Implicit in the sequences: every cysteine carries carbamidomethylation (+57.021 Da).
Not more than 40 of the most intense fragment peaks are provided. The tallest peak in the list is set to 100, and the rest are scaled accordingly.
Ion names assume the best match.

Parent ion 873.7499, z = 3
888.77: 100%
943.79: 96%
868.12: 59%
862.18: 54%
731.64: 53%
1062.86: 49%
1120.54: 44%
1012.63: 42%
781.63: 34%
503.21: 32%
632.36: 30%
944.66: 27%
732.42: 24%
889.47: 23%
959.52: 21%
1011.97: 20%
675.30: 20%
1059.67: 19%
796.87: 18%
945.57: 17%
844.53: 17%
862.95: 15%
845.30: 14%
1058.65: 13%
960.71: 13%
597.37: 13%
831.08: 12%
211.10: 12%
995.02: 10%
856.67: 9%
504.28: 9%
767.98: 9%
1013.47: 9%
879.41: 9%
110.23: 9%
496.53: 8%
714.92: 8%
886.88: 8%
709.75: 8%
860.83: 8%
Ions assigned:
m/z 110.23: imm H
m/z 211.10: b2
m/z 503.21: y4
m/z 504.28: y4 iso1
m/z 597.37: b6
m/z 632.36: y5
m/z 675.30: y16+++
m/z 714.92: y12++
m/z 731.64: b12++ or y6
m/z 781.63: b13++
m/z 796.87: y13++
m/z 831.08: b14++
m/z 844.53: y7
m/z 862.18: y14++
m/z 868.12: p-H2O+++
m/z 879.41: b8-H2O or b15-H2O++
m/z 888.77: b15++
m/z 943.79: y15++
m/z 959.52: y8
m/z 960.71: y8 iso1
m/z 1011.97: y16++
m/z 1058.65: y9
m/z 1062.86: y17++
Best candidate: IN(-17.03)GLDTHYMYRDVVDIVEACPR
Posterior probability: 0.70
Also possible: another sequence or form (0.30)
Measured neutral mass: 2618.228 Da

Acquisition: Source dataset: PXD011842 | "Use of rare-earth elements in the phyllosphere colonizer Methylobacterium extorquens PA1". Material from Methylorubrum extorquens PA1 was analysed. The sample: strain: PA1; material: bacterial cells. Digestion was done with trypsin. The fragmentation method was HCD, and the measurements were made on Orbitrap Fusion. MS2 resolution: low (0.5 m/z tolerance).